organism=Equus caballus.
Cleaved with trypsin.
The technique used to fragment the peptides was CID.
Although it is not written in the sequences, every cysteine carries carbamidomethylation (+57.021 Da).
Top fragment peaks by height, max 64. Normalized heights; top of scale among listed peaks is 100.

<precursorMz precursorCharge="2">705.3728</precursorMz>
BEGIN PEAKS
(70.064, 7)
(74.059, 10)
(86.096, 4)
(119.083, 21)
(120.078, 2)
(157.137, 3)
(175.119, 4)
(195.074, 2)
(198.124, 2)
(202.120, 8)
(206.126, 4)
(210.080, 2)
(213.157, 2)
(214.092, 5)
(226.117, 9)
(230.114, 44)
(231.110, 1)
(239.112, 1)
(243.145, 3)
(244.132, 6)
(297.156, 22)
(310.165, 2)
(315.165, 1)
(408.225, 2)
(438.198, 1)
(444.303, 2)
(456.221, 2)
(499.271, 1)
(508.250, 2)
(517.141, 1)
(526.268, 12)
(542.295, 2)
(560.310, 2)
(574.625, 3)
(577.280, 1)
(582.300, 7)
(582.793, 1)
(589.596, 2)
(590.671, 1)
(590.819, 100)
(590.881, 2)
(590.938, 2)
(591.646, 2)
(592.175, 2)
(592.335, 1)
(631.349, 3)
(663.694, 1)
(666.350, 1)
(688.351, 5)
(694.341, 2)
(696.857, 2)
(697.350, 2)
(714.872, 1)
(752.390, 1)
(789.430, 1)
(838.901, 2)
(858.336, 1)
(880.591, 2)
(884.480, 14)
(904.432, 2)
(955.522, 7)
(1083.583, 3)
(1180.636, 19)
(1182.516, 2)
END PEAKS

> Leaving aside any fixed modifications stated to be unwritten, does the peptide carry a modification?
No, there is none to report.

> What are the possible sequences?
TQPQAPAEAEVLR (confident)

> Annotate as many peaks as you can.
{"175.119": "y1", "884.480": "y8", "955.522": "y9", "1083.583": "y10", "542.295": "y10²⁺", "1180.636": "y11", "590.819": "y11²⁺", "230.114": "b2", "526.268": "b5", "582.300": "y11-NH3²⁺", "438.198": "b4-NH3", "508.250": "b5-H2O", "74.059": "a1", "202.120": "a2", "696.857": "prec-NH3²⁺", "198.124": "internal-QP-CO", "226.117": "internal-QP", "297.156": "internal-PQA", "70.064": "imm. P", "86.096": "imm. L/I"}

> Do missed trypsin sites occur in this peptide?
No site was missed.

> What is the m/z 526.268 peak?
You are looking at b5 at m/z 526.268, which corresponds to the first 5 residues (TQPQA), charge 1+.